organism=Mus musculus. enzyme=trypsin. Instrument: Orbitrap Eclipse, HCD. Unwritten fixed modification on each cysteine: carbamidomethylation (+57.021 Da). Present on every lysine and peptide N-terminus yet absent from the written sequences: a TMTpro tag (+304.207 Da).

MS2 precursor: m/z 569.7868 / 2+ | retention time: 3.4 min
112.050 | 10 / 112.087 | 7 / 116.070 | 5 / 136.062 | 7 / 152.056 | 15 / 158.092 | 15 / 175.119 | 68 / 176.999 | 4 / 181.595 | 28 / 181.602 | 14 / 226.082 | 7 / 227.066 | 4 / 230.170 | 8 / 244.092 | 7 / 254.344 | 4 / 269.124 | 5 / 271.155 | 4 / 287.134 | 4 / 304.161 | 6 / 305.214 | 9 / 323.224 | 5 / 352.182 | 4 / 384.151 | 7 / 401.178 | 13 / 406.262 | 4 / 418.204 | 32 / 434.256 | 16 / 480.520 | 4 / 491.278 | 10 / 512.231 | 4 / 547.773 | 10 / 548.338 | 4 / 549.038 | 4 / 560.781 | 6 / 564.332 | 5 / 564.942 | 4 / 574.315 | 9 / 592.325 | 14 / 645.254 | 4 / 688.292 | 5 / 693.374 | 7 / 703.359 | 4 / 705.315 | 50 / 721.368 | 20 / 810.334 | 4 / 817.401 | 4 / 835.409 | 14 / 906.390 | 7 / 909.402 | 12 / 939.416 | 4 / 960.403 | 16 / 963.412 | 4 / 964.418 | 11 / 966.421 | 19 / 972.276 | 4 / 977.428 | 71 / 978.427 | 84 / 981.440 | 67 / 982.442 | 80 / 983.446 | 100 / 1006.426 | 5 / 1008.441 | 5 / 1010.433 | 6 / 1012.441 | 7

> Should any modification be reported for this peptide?
No, there is none to report.

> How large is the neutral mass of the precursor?
Result 1137.559 Da; calc: (m/z − 1.00728) × 2.

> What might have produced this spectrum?
#1 EGTENER (prob. 99%)

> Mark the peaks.
imm. R-NH3	112.087
y1-NH3+	158.092
y1+	175.119
y2-NH3+	287.134
y2+	304.161
whole tag	305.214
y3-NH3+	401.178
a1+	406.262
y3+	418.204
b1+	434.256
b2+	491.278
precursor-H2O++	560.781
a3+	564.332
b3-H2O+	574.315
b3+	592.325
y6-NH3+	688.292
a4+	693.374
b4-H2O+	703.359
y6+	705.315
b4+	721.368
b5-H2O+	817.401
b5+	835.409

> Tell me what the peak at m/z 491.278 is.
The signal at m/z 491.278 is annotated b2+: the first 2 residues (EG), charge 1+.

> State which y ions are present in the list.
y1, y2, y3 and y6.

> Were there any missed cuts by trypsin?
The peptide contains none.